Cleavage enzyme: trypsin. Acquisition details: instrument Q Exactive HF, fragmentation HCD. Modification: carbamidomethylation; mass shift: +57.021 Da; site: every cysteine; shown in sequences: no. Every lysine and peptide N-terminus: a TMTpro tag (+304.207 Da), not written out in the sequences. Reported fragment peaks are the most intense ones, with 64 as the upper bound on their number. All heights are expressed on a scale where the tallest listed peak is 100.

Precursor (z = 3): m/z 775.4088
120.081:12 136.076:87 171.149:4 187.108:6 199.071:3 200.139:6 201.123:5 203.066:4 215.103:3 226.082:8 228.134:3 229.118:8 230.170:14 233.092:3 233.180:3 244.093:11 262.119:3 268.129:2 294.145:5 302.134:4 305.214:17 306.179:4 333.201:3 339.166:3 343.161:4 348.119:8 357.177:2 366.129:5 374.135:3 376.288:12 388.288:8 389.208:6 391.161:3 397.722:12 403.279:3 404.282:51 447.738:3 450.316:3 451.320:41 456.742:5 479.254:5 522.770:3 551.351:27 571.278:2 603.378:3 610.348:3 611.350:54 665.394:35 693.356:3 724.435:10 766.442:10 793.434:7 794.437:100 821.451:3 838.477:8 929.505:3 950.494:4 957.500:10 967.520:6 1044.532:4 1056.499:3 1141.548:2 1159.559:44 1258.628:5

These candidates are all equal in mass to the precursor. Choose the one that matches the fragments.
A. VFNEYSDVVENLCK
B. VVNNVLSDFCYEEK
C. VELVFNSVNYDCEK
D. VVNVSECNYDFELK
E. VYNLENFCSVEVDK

VFNEYSDVVENLCK, choice A.

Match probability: 0.99
Labelled peaks: 120.081: immonium F | 136.076: immonium Y | 187.108: int(DV-CO) | 200.139: int(NL-CO) | 201.123: int(VE-CO) | 203.066: int(SD) | 215.103: int(DV) | 226.082: int(NE-H2O) | 228.134: int(NL) | 229.118: int(VE) | 244.093: int(NE) | 262.119: int(FN) | 302.134: int(SDV) | 305.214: cleaved tag | 306.179: y2^2 | 339.166: int(ENL-H2O) | 343.161: int(VEN) | 348.119: int(YSD-H2O) | 357.177: int(ENL) | 366.129: int(YSD) | 376.288: a1 | 391.161: int(FNE) | 404.282: b1 | 451.320: y1 | 551.351: b2 | 611.350: y2 | 665.394: b3 | 724.435: y3 | 766.442: a4 | 794.437: b4 | 821.451: y4-NH3 | 838.477: y4 | 929.505: a5 | 950.494: y5-NH3 | 957.500: b5 | 967.520: y5 | 1044.532: b6 | 1141.548: b7-H2O | 1159.559: b7 | 1258.628: b8